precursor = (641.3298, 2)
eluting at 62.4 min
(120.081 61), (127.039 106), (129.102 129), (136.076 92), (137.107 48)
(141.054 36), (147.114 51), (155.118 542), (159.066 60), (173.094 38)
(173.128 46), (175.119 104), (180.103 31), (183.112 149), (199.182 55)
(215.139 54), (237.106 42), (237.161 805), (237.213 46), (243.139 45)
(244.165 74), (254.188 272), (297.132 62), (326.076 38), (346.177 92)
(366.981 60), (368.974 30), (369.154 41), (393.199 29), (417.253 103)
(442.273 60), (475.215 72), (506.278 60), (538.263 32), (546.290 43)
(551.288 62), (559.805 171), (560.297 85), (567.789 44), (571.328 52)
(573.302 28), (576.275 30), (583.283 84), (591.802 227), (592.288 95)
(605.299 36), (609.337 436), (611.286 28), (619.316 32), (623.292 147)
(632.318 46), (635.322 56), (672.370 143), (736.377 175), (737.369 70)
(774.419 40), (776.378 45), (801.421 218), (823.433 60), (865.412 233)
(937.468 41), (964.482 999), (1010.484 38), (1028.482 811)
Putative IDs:
#1 [Delta:H(2)C(2)]-VKYETELAM[Oxidation]R - 75%
Measured neutral mass: 1280.645 Da
Marked peaks:
| m/z | ion |
|---|---|
| 136.076 | imm. Y |
| 175.119 | y1 |
| 237.161 | b2-NH3 |
| 254.188 | b2 |
| 393.199 | y3 |
| 417.253 | b3 |
| 506.278 | y4 |
| 546.290 | b4 |
| 609.337 | parent-CH4SO^2 |
| 632.318 | parent-H2O^2 |
| 635.322 | y5 |
| 672.370 | y6-CH4SO |
| 736.377 | y6 |
| 776.378 | b6 |
| 865.412 | y7 |
| 964.482 | y8-CH4SO |
| 1028.482 | y8 |

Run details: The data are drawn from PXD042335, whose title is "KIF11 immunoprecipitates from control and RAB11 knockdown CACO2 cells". Sample source (organism): Homo sapiens. Experimental condition: strain: Caco2; material: cell lysate immunoprecipitate. Digestion: trypsin. Instrument: Q Exactive HF; fragmentation: HCD.